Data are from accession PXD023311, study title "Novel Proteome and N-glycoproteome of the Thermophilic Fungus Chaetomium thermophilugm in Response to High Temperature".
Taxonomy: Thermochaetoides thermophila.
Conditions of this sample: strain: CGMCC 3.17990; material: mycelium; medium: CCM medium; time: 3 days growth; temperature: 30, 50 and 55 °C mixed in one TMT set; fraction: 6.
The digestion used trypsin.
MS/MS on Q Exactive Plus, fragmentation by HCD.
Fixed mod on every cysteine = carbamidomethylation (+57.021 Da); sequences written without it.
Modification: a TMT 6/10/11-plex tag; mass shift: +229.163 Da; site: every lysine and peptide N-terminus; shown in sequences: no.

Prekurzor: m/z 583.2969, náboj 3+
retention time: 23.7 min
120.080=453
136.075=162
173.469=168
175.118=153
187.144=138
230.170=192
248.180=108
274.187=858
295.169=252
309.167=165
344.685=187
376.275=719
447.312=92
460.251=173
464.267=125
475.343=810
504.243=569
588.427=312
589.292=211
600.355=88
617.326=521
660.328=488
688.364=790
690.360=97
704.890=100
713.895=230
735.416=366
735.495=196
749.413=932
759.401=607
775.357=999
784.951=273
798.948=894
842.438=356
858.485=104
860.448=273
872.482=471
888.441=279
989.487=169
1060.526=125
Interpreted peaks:
175.12  y1+
230.17  whole tag
274.19  y2+
460.25  y4+
504.24  b2+
589.29  y5+
617.33  b3+
660.33  y6+
688.36  b4+
759.40  b5+
775.36  y7+
842.44  b6-H2O+
860.45  b6+
888.44  y8+
989.49  y9+
1060.53  y10+
Proposed peptide: NCIAATLDAEADVR (very strong, 99%)
Modified residues: only the fixed ones
Precursor error: -4.8 ppm
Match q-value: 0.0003
Taxon: Chaetomium thermophilum
Measured neutral mass: 1746.869 Da